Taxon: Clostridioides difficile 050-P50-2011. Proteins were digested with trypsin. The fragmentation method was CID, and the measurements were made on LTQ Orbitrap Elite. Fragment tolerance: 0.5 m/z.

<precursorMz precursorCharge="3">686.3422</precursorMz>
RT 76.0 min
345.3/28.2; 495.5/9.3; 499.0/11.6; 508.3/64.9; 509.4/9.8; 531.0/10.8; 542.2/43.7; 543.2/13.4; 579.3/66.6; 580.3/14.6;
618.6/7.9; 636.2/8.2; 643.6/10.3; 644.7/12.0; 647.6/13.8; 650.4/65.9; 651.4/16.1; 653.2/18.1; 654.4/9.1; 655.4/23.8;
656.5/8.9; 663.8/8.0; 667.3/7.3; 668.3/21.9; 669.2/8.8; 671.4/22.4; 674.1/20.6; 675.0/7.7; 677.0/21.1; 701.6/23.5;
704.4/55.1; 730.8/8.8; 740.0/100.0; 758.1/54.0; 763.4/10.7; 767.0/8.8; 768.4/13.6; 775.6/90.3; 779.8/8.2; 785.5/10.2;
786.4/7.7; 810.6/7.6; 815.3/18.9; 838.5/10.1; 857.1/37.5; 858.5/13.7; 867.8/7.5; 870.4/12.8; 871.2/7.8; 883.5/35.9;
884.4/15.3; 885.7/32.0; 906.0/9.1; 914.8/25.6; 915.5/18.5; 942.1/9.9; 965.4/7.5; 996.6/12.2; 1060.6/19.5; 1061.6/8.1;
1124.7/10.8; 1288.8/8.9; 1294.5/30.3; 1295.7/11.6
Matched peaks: 345.3 -> y(3)+, 508.3 -> y(4)+, 579.3 -> y(5)+, 650.4 -> y(6)+, 763.4 -> y(7)+, 636.2 -> y(11)++, 858.5 -> y(15)++, 914.8 -> y(16)++, 671.4 -> b(6)+, 786.4 -> b(7)+, 1294.5 -> b(11)+, 704.4 -> b(12)++, 740.0 -> b(13)++, 775.6 -> b(14)++, 857.1 -> b(15)++, 885.7 -> b(16)++, 942.1 -> b(17)++, 906.0 -> y(16)-H2O++, 768.4 -> b(7)-H2O+, 730.8 -> b(13)-H2O++, 509.4 -> y(4)+ 13C, 580.3 -> y(5)+ 13C, 651.4 -> y(6)+ 13C, 1295.7 -> b(11)+ 13C
Proposed sequence: IDLDTIDSYEEIAAYGIR
Confidence: 99%
Other contenders: none found
Formula: C91H141N21O33 | Theoretical neutral mass: 2056.0001 Da | Precursor error: +2.3 ppm | Share of listed intensity explained: 56% | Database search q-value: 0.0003 | Precursor neutral mass: 2056.005 Da | Residues whose order the peaks leave open: I1-D2, D4-I6, S8-E11